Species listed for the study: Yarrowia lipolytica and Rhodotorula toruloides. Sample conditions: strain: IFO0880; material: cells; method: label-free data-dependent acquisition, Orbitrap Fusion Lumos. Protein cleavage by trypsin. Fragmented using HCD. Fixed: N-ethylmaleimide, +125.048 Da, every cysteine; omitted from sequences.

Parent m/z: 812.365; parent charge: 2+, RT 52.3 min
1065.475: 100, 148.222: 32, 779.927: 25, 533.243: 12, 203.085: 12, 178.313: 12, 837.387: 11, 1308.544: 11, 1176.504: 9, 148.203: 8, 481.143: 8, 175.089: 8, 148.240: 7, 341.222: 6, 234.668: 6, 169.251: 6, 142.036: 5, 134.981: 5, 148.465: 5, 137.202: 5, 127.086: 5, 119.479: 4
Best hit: AMLDQPMGNGGETFR - 90%
Modified residues: none
Chemical formula: C67H106N20O23S2
Calculated mass: 1622.7181 Da
Bond coverage: 3 of 14
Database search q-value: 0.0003
Order taken from the database: A1-M2, L3-Q5, P6-M7, G8-R15
Annotation:
  175.089 a2
  203.085 b2
  533.243 y10(2+)
  837.387 y8
  1065.475 y10
  1176.504 y11-17